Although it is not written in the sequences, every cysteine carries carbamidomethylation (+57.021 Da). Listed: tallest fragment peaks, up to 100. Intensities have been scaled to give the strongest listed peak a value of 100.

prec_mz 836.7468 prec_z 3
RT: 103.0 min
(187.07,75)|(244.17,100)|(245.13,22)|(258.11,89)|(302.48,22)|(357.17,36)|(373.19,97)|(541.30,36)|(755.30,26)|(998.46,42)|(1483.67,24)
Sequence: DAAVLALPFQPVCQPDCPGLDPK
Probability correct: 90%
PTMs: only the fixed ones
Elemental formula: C111H174N28O34S2
Monoisotopic mass: 2507.2189 Da
Measured neutral mass: 2507.219 Da
Residues whose order the peaks leave open: D1-A2, L5-A6, L7-Q14, P15-D21, P22-K23
Annotation: y2 at 244.17; int. PFQ at 373.19; b3 at 258.11; b2 at 187.07; y9 at 998.46; b4 at 357.17; b6 at 541.30; int. PF at 245.13

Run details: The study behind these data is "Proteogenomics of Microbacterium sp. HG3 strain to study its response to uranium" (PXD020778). The biological material was derived from Microbacterium sp. Experimental condition: strain: HG3. Proteins were proteolysed with trypsin. Measured on Q Exactive HF.